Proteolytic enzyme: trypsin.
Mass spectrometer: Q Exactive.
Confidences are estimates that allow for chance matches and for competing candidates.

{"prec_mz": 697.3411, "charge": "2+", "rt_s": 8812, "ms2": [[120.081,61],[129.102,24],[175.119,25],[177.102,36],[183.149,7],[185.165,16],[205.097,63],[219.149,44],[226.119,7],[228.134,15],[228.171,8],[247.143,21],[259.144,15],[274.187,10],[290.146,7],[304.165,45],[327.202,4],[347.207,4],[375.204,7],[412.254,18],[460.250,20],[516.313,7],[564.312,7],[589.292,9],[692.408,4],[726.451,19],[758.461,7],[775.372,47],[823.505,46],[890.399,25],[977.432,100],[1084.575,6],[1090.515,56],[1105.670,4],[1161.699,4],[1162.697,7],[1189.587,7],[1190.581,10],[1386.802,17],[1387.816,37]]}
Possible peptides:
1) GFVLSDWEGLDR, favoured, 70%
2) GFLVSDWEGLDR, outside chance, 5%
3) other, outside chance, 25%
These differ by one swap of neighbours.
Neutral mass: 1392.668 Da
Fragment assignments (best match): 977.43 [y8]; 205.10 [b2]; 120.08 [imm. F]; 1090.52 [y9]; 775.37 [y6]; 304.17 [b3]; 219.15 [internal FV-CO]; 177.10 [a2]; 175.12 [y1]; 890.40 [y7]; 247.14 [internal FV]; 460.25 [y4]; 1190.58 [y10 13C]; 589.29 [y5]; 1189.59 [y10]; 290.15 [y2]